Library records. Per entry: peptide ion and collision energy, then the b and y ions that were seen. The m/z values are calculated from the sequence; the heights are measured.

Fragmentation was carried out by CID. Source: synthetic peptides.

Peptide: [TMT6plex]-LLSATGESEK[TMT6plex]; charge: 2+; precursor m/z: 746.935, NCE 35
343.254 740 b_1
376.276 999 y_1
389.711 25 y_5 2+
456.338 407 b_2
505.318 234 y_2
543.370 296 b_3
575.811 25 y_9 2+
592.350 407 y_3
614.407 271 b_4
715.455 506 b_5
721.393 136 y_4
772.477 62 b_6
778.414 358 y_5
879.462 370 y_6
901.519 308 b_7
950.499 345 y_7
988.551 136 b_8
1037.531 654 y_8
1117.594 407 b_9
1150.615 801 y_9

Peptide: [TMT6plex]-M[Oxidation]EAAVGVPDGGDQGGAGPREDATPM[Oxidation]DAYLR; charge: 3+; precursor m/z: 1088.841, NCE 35
522.303 636 y_4
648.322 91 b_4
747.391 182 b_5
804.412 182 b_6
839.896 91 y_15 2+
868.407 91 y_16 2+
903.481 454 b_7
960.947 999 y_18 2+
1053.503 545 y_9
1075.482 636 y_21 2+
1106.510 454 b_21 2+
1115.560 454 b_9
1181.522 272 y_23 2+
1259.567 272 y_25 2+
1309.101 182 y_26 2+
1344.630 636 b_12
1372.110 636 b_26 2+
1380.138 91 y_28 2+

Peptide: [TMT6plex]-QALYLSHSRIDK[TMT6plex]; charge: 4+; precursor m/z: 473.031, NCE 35
328.864 180 y_6 3+
358.229 300 b_1
376.276 200 y_1
380.748 30 y_4 2+
395.570 290 y_8 3+
424.264 290 y_5 2+
429.266 370 b_2
449.924 300 y_9 3+
466.940 10 b_10 3+
487.619 20 y_10 3+
491.303 20 y_2
492.793 440 y_6 2+
505.282 50 b_11 3+
511.298 190 y_11 3+
521.798 30 b_7 2+
536.309 999 y_7 2+
542.350 589 b_3
565.314 10 b_8 2+
592.851 899 y_8 2+
604.387 20 y_3
674.383 609 y_9 2+
705.413 500 b_4
730.925 10 y_10 2+
818.497 70 b_5
905.529 40 b_6

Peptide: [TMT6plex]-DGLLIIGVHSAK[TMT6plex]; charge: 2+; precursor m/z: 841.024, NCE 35
345.197 180 b_1
376.276 160 y_1
402.219 120 b_2
447.313 110 y_2
470.793 20 y_7 2+
515.303 220 b_3
534.345 220 y_3
583.877 20 y_9 2+
617.871 20 b_10 2+
628.387 639 b_4
640.419 40 y_10 2+
653.390 50 b_11 2+
668.929 60 y_11 2+
671.404 450 y_4
741.471 999 b_5
770.472 110 y_5
854.555 240 b_6
911.576 210 b_7
940.578 440 y_7
1010.645 250 b_8
1053.662 240 y_8
1147.704 100 b_9
1166.746 130 y_9
1234.736 50 b_10
1279.830 60 y_10
1305.773 50 b_11
1336.851 100 y_11

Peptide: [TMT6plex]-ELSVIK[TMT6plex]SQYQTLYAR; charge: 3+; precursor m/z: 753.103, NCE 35
246.156 20 y_2
359.213 240 b_1
376.208 60 y_6 2+
409.219 80 y_3
472.297 200 b_2
522.303 120 y_4
559.329 160 b_3
564.873 609 b_6 2+
608.389 210 b_7 2+
623.351 130 y_5
658.397 490 b_4
672.419 649 b_8 2+
743.914 250 y_10 2+
771.481 110 b_5
800.456 320 y_11 2+
817.980 370 b_10 2+
849.991 160 y_12 2+
868.503 410 b_11 2+
893.507 450 y_13 2+
914.473 280 y_7
925.045 460 b_12 2+
950.049 999 y_14 2+
1006.577 410 b_13 2+
1042.096 320 b_14 2+
1042.532 549 y_8
1128.739 20 b_6
1129.564 190 y_9
1486.822 30 y_10
1599.906 10 y_11

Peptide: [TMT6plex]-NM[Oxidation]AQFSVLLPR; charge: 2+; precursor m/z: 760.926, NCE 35
272.172 500 y_2
299.208 100 y_5 2+
342.724 100 y_6 2+
344.213 666 b_1
385.256 300 y_3
480.287 33 y_8 2+
491.249 266 b_2
498.340 466 y_4
562.286 233 b_3
597.408 233 y_5
684.440 433 y_6
690.344 433 b_4
831.509 500 y_7
837.413 233 b_5
924.445 166 b_6
959.567 599 y_8
1023.513 466 b_7
1030.604 799 y_9
1136.597 599 b_8
1177.640 366 y_10
1249.681 999 b_9
1346.734 67 b_10

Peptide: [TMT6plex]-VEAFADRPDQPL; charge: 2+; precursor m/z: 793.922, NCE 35
329.239 30 b_1
458.281 60 b_2
509.780 50 b_7 2+
529.318 40 b_3
615.819 999 b_9 2+
676.387 50 b_4
679.849 140 b_10 2+
725.394 130 y_6
728.375 50 b_11 2+
747.424 30 b_5
840.421 10 y_7
862.451 210 b_6
911.458 20 y_8
1018.552 20 b_7
1058.526 30 y_9
1129.564 50 y_10
1230.632 50 b_9
1258.606 50 y_11
1358.690 20 b_10

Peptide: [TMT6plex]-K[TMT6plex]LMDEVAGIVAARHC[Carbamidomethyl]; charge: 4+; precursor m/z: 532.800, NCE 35
179.048 20 y_1
272.126 20 y_4 2+
276.150 20 y_7 3+
294.218 20 b_1 2+
307.645 50 y_5 2+
316.107 30 y_2
357.179 150 y_6 2+
394.873 20 y_11 3+
413.721 30 y_7 2+
416.280 80 b_3 2+
433.215 10 y_12 3+
442.232 30 y_8 2+
472.209 40 y_3
473.793 90 b_4 2+
476.896 100 y_13 3+
477.751 20 y_9 2+
514.590 50 y_14 3+
538.315 50 b_5 2+
543.246 130 y_4
587.428 170 b_1
591.806 20 y_11 2+
605.031 180 b_13 3+
614.283 370 y_5
623.367 120 b_7 2+
650.717 310 b_14 3+
651.878 999 b_8 2+
708.420 579 b_9 2+
713.351 200 y_6
714.840 10 y_13 2+
757.954 130 b_10 2+
793.473 10 b_11 2+
883.457 20 y_8
907.042 20 b_13 2+

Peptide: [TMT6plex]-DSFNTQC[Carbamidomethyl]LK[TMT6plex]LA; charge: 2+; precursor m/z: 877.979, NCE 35
345.197 90 b_1
432.229 60 b_2
560.397 100 y_3
579.298 50 b_3
673.481 50 y_4
693.341 100 b_4
776.913 999 b_9 2+
794.388 50 b_5
833.512 739 y_5
922.447 70 b_6
961.570 60 y_6
1062.618 90 y_7
1082.477 60 b_7
1176.661 80 y_8
1195.562 50 b_8
1323.729 50 y_9
1410.761 110 y_10

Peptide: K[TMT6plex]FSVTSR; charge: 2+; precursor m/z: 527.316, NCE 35
175.119 170 y_1
231.637 20 y_4 2+
262.151 40 y_2
346.221 140 b_4 2+
363.199 50 y_3
396.744 70 b_5 2+
440.260 40 b_6 2+
462.267 60 y_4
505.334 999 b_2
549.299 80 y_5
592.366 230 b_3
691.434 500 b_4
696.367 20 y_6
792.482 310 b_5
879.514 290 b_6

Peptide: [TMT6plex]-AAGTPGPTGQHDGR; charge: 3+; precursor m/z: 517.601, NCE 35
174.087 5 y_3 2+
175.119 5 y_1
232.140 250 y_2
242.617 33 y_4 2+
301.207 24 b_1
335.157 118 y_6 2+
347.167 61 y_3
372.244 9 b_2
385.681 9 y_7 2+
429.266 47 b_3
434.207 278 y_8 2+
462.718 19 y_9 2+
484.226 80 y_4
511.244 999 y_10 2+
530.314 424 b_4
590.279 9 y_12 2+
602.817 47 b_11 2+
612.285 28 y_5
660.331 471 b_12 2+
669.306 132 y_6
684.388 221 b_6
688.841 42 b_13 2+
770.354 61 y_7
867.407 61 y_8
882.488 9 b_8
924.428 33 y_9
939.510 9 b_9
1021.481 9 y_10